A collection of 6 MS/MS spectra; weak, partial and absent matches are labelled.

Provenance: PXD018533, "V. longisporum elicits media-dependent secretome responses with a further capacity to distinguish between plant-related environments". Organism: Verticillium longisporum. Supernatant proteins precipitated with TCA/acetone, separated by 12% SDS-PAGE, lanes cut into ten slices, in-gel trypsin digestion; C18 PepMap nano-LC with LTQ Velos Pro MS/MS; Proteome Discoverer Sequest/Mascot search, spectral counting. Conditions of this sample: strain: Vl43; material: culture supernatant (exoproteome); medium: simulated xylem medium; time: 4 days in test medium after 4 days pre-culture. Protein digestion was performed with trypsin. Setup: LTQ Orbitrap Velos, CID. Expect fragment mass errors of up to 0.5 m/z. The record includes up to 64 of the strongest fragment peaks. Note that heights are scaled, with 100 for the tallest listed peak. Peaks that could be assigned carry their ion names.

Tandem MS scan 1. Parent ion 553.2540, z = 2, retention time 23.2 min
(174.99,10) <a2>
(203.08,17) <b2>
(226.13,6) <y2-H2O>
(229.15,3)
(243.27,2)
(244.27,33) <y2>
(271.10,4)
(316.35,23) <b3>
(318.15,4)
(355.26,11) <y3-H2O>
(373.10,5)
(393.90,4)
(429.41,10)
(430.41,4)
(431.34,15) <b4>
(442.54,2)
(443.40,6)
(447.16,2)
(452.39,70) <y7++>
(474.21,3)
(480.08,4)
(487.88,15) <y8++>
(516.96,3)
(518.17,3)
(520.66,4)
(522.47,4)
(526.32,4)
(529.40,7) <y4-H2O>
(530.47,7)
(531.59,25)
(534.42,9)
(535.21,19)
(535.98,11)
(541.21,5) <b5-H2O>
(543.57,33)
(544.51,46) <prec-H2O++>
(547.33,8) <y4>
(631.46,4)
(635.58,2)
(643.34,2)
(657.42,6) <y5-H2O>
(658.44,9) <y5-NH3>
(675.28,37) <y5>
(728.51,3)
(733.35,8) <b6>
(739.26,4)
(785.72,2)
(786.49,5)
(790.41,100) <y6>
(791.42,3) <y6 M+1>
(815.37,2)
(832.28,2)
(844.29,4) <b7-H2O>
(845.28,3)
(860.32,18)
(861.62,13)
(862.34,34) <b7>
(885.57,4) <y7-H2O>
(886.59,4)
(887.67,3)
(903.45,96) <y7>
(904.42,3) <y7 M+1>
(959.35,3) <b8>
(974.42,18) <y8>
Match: MALDQC[+71.0371]EPK
Confidence in the match: very likely, 90%
Alternative assignments: none close

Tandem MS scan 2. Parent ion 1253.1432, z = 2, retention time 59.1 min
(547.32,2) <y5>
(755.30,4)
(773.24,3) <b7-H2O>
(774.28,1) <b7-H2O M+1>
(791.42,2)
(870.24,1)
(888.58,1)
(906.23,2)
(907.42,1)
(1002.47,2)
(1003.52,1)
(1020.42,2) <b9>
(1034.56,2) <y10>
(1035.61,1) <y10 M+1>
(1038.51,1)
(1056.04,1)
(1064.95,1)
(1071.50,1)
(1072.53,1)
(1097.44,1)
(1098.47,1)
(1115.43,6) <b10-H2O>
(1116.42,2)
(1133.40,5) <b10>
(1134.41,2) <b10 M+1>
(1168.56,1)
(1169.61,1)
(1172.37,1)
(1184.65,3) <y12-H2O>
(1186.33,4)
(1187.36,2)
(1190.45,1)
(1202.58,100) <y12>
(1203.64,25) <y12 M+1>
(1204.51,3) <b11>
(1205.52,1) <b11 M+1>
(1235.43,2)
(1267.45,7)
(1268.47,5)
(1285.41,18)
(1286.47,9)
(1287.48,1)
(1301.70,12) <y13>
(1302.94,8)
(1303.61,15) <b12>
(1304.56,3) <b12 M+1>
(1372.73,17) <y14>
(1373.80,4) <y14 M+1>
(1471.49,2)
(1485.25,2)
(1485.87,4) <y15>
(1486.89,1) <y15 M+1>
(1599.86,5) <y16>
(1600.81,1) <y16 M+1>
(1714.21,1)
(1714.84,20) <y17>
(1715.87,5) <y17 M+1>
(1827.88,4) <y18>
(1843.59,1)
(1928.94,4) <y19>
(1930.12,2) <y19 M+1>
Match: TC[+57.0215]DSITLN[+0.9840]NIAVPAGTTLDLSSLK
Confidence in the match: very likely, 85%
Alternative assignments: TC[+57.0215]DSITLNN[+0.9840]IAVPAGTTLDLSSLK - long shot, 15%
The site of the modification is ambiguous.

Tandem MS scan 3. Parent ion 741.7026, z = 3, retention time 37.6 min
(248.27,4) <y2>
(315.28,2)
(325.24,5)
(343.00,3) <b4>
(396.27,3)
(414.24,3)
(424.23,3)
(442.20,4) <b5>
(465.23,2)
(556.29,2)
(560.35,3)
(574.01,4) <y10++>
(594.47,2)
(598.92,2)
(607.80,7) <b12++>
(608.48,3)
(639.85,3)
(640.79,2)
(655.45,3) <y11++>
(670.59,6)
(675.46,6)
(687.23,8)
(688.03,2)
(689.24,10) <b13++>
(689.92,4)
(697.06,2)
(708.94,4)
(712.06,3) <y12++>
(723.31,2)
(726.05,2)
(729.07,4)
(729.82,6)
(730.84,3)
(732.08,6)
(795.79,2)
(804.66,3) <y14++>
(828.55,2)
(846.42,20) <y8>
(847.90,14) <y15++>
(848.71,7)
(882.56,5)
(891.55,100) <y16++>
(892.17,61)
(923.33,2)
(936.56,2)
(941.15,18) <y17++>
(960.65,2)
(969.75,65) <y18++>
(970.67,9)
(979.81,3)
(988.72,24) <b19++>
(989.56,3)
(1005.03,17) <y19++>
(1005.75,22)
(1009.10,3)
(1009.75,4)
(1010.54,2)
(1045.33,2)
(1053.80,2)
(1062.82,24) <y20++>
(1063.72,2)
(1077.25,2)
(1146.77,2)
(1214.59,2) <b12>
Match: VN[+0.9840]AGVSSQGLYHYPATITDTK
Confidence in the match: very likely, 95%
Alternative assignments: none close

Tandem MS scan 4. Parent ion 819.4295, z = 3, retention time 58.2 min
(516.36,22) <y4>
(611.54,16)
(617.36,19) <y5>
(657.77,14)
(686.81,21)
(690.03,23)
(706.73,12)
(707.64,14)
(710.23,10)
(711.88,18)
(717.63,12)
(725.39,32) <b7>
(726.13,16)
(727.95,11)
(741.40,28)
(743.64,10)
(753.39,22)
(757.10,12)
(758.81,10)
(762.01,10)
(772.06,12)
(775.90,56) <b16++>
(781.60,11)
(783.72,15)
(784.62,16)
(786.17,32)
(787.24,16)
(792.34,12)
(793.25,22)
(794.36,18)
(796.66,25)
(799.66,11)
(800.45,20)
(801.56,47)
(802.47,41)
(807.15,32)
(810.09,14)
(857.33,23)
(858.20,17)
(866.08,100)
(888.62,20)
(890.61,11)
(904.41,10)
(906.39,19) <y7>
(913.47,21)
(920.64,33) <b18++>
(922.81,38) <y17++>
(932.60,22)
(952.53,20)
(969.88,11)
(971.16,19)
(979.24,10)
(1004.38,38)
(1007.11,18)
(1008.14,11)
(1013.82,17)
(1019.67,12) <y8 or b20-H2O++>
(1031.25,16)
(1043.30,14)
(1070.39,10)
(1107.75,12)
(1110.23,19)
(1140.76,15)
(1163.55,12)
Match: IQEAGLISGPANTQGIW[+31.9898]ATDLLR
Confidence in the match: very likely, 85%
Alternative assignments: none close

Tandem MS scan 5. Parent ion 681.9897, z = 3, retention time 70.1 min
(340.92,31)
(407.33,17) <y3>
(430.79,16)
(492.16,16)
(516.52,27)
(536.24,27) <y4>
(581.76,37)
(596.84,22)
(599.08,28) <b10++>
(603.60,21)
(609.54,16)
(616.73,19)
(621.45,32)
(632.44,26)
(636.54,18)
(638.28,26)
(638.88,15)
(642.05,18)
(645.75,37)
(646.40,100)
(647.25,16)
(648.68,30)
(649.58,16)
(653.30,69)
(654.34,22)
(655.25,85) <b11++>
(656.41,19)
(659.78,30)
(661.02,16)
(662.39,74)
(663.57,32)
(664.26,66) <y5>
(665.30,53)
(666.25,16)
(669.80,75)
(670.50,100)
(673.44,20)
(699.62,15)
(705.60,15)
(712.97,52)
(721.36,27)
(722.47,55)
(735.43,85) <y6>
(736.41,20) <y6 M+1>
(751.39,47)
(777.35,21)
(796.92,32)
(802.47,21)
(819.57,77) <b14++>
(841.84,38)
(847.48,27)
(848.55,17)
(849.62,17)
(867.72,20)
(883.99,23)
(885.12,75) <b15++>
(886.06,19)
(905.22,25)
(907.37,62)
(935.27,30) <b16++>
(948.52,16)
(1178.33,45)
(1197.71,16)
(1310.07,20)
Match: M[+15.9949]SLVMAW[+31.9898]VETIAQEMTR
Confidence in the match: toss-up, 45%
Alternative assignments: MSLVM[+31.9898]AW[+15.9949]VETIAQEMTR - long shot, 25%; M[+15.9949]SLVM[+31.9898]AWVETIAQEMTR - long shot, 20%
The site of the modification is ambiguous.

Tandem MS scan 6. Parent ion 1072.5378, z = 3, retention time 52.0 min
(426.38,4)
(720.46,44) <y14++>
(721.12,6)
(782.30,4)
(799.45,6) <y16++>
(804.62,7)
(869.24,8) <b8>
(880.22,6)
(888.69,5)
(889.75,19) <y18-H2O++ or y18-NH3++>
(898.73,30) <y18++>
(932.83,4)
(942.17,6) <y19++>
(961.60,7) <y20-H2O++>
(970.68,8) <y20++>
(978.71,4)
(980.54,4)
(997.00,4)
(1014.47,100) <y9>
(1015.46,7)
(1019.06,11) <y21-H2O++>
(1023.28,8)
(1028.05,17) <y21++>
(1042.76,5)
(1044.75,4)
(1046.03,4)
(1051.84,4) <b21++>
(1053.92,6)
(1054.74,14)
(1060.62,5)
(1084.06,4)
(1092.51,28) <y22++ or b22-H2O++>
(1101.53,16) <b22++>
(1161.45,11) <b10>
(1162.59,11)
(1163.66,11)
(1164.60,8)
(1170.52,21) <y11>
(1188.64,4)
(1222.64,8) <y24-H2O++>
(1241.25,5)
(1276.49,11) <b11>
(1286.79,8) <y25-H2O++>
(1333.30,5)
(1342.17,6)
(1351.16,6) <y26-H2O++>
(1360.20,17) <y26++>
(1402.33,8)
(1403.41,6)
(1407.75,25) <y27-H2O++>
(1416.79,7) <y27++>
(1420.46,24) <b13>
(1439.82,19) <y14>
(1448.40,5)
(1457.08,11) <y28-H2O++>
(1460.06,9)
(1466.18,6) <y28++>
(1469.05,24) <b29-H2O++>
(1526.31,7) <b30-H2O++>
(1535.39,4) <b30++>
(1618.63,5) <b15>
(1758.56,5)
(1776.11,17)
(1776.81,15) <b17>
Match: NGIVIEQDYEN[+0.9840]GSPTGTPTAGVPITDLTINK
Confidence in the match: near certain, 98%
Alternative assignments: none close